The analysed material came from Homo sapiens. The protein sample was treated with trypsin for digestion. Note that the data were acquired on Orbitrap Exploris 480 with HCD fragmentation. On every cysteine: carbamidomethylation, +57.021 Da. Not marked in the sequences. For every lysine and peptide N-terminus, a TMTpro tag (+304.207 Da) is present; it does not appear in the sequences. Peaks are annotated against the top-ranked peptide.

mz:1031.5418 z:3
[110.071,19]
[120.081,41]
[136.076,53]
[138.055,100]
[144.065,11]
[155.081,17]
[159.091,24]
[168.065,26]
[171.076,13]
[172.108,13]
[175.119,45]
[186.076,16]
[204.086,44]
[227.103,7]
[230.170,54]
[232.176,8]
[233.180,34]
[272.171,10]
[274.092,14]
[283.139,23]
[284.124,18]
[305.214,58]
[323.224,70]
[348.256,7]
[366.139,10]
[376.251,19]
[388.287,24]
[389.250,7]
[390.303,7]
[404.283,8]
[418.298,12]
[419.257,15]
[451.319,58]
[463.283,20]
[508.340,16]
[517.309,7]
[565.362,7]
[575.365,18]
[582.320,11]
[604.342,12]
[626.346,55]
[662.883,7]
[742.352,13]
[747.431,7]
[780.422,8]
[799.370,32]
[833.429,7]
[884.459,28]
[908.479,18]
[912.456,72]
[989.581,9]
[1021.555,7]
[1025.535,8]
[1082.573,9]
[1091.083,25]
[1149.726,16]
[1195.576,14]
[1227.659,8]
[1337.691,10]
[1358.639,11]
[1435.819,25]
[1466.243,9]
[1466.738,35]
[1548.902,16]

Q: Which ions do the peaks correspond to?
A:
imm(Y) 136.076
imm(W) 159.091
y1 175.119
int PGE 284.124
cleaved tag 305.214
y3 389.250
b1 419.257
y4 517.309
y7^2 575.365
b2 582.320
y5 604.342
b3 742.352
b4 799.370
a5 884.459
b5 912.456
precursor-H2O^3 1025.535
y16-NH3^2 1082.573
y16^2 1091.083
y7 1149.726
b8 1195.576
y20^2 1337.691
b9 1358.639
y10 1435.819
y11 1548.902

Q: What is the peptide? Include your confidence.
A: NYCGLPGEYWLGNDKISQLTR (high)